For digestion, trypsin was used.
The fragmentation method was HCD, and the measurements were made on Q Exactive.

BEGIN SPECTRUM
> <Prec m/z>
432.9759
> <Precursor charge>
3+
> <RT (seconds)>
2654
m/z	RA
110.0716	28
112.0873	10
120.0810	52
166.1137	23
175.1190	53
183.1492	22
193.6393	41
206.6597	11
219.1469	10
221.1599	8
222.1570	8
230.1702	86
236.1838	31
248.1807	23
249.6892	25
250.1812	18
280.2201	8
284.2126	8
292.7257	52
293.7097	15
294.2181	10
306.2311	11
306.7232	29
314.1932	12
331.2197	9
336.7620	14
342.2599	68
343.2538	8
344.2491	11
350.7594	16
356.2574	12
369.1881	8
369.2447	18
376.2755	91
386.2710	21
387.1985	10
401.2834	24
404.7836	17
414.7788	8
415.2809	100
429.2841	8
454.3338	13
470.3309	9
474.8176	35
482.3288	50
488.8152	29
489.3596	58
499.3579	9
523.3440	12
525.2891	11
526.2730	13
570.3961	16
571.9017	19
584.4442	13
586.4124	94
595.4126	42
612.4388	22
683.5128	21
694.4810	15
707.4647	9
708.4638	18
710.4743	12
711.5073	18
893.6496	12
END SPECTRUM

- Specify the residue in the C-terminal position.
  K, that is, lysine.

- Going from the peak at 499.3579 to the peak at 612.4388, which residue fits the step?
  The step is 113.0809; leucine or isoleucine (L/I) has residue mass 113.0841 and matches it.

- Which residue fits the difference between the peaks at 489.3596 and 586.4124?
  The peaks are 97.0528 apart, matching proline (P) with residue mass 97.0528.

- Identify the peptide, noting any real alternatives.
  [TMT6plex]-RIIVPLK[TMT6plex] (prob. 98%)

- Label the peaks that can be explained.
  376.2755: y1
489.3596: y2
586.4124: y3
293.7097: y3++
386.2710: b1
193.6393: b1++
499.3579: b2
250.1812: b2++
612.4388: b3
306.7232: b3++
711.5073: b4
356.2574: b4++
404.7836: b5++
482.3288: b2-NH3
595.4126: b3-NH3
694.4810: b4-NH3
584.4442: a3
683.5128: a4
112.0873: Imm-R-NH3
230.1702: cleaved tag

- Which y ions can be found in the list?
  y1, y2 and y3.

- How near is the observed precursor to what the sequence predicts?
  Calc. m/z 432.9759, error 0.0 ppm.

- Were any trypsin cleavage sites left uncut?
  The chain stayed uncut after R1, which makes 1.